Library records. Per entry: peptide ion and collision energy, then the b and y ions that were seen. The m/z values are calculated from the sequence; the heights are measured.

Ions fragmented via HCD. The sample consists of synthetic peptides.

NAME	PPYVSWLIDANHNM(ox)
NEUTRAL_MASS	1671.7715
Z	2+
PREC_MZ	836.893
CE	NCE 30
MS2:
195.113 22 (b(2)); 280.096 52 (y(2)); 358.176 60 (b(3)); 417.155 65 (y(3)); 457.245 100 (b(4));
531.198 22 (y(4)); 544.277 35 (b(5)); 602.235 49 (y(5)); 697.349 47 (b(12)^2); 717.262 46 (y(6));
730.356 21 (b(6)); 754.370 70 (b(13)^2); 788.367 40 (y(13)^2); 830.346 38 (y(7)); 843.440 38 (b(7));
943.430 30 (y(8)); 956.524 27 (b(8)); 1071.551 46 (b(9)); 1129.510 30 (y(9)); 1142.588 23 (b(10));
1216.542 29 (y(10)); 1256.631 32 (b(11)); 1315.610 21 (y(11)); 1393.690 18 (b(12))
END

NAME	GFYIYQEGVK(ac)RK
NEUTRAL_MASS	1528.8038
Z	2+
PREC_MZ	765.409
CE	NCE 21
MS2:
147.113 6 (y(1)); 303.214 6 (y(2)); 368.160 79 (b(3)); 473.319 6 (y(3)); 481.245 35 (b(4));
525.291 20 (y(8)^2); 572.388 5 (y(4)); 581.833 37 (y(9)^2); 629.409 52 (y(5)); 644.308 19 (b(5));
663.364 81 (y(10)^2); 692.356 19 (b(11)^2); 758.452 42 (y(6)); 772.366 7 (b(6)); 886.510 50 (y(7));
901.409 21 (b(7)); 1049.574 100 (y(8)); 1162.658 20 (y(9)); 1383.706 7 (b(11))
END

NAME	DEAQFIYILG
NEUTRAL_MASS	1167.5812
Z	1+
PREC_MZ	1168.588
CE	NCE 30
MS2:
245.077 53 (b(2)); 316.114 49 (b(3)); 444.173 65 (b(4)); 591.241 100 (b(5)); 704.325 49 (b(6));
867.388 35 (b(7)); 980.472 7 (b(8))
END

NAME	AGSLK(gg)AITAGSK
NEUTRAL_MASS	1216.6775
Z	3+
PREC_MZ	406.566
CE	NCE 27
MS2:
129.066 9 (b(2)); 147.113 9 (y(1)); 216.098 7 (b(3)); 232.129 6 (y(5)^2); 234.145 9 (y(2));
288.671 2 (y(6)^2); 291.166 28 (y(3)); 321.682 2 (b(6)^2); 329.182 4 (b(4)); 362.203 32 (y(4));
445.259 13 (y(8)^2); 463.251 100 (y(5)); 501.801 5 (y(9)^2); 545.317 4 (y(10)^2); 571.320 9 (b(5));
573.828 3 (y(11)^2); 576.335 20 (y(6)); 642.357 36 (b(6)); 647.372 25 (y(7)); 755.441 4 (b(7))
END